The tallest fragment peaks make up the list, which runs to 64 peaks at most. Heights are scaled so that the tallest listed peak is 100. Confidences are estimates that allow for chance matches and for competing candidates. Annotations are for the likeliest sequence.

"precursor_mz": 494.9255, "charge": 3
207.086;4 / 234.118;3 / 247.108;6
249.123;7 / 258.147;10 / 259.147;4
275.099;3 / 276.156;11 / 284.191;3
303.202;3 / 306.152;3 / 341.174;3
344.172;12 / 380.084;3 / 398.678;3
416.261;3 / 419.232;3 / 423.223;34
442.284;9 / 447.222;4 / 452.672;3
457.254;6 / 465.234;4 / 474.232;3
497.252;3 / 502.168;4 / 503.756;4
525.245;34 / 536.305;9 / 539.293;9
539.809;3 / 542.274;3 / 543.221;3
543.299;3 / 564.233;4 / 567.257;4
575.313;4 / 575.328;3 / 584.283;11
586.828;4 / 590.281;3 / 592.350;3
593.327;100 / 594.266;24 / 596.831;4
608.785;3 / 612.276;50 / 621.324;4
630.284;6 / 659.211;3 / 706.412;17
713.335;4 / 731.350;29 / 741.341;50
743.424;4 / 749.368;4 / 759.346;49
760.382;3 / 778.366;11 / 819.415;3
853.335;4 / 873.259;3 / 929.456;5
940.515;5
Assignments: 276.156 (y2 +EK), 423.223 (y3 +F), 536.305 (y4 +L), 593.327 (y5 +G), 706.412 (y6 +I), 940.515 (y8 +SF), 539.293 (y9(2+) +H), 630.284 (b5), 474.232 (b8(2+) +FIG), 258.147 (y2-H2O), 575.313 (y5-H2O), 586.828 (y10-H2O(2+)), 275.099 (b2-H2O), 525.245 (b4-H2O), 612.276 (b5-H2O), 759.346 (b6-H2O), 929.456 (b8-H2O), 465.234 (b8-H2O(2+)), 447.222 (int. GLFE)
Putative peptide: EYIHSFIGLFEK
Match probability: 99%
Modifications: none
Formula: C72H103N15O19
Monoisotopic mass: 1481.7555 Da
Order not shown by the fragments: E1-I3, E11-K12

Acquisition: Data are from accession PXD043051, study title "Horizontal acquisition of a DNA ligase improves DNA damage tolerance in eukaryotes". The specimen is from Adineta vaga. The sample: material: whole animal soluble protein extract. The proteins underwent trypsin digestion. MS used: timsTOF Pro.